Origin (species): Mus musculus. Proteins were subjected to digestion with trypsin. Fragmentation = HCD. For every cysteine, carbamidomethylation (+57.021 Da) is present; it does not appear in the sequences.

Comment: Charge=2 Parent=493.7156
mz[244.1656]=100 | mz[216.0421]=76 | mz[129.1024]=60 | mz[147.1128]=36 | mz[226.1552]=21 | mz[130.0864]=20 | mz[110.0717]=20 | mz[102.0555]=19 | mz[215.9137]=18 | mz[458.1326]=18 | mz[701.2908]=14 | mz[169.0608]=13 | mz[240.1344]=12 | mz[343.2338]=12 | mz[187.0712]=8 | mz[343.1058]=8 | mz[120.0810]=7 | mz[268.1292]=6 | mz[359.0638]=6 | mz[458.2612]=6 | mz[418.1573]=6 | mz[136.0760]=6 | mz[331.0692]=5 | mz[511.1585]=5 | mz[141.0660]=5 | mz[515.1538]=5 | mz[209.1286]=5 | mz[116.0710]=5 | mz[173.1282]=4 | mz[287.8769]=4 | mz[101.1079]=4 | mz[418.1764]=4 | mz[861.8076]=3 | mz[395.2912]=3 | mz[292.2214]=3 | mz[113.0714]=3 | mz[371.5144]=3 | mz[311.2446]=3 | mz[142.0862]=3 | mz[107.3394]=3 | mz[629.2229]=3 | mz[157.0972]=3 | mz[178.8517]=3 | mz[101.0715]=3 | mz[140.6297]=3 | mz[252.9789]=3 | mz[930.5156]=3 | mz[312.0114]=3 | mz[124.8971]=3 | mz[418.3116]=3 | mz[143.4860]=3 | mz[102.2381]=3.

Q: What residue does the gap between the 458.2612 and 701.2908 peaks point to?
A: The gap comes to 243.0296. The residue that fits is tyrosine (Y) with phosphorylation, residue mass 243.0297.

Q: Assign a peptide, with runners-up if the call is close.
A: EGVY[+79.9663]DVPK
Estimated confidence: almost certain

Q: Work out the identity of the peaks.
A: imm K (101.1079); a1 (102.0555); y1-H2O (129.1024); y1-NH3 (130.0864); imm Y (136.0760); y1 (147.1128); internal GV (157.0972); b2-H2O (169.0608); b2 (187.0712); imm Y(ph) (216.0421); y2-H2O (226.1552); y2 (244.1656); b3-H2O (268.1292); internal Y[+79.9663]D-CO (331.0692); internal VY[+79.9663] (343.1058); y3 (343.2338); internal Y[+79.9663]D (359.0638); internal VY[+79.9663]D (458.1326); y4 (458.2612); b4-H2O (511.1585); internal GVY[+79.9663]D (515.1538); y5 (701.2908)

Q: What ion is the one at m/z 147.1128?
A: Peak m/z 147.1128 -> y1: the last residue (K), charge 1+.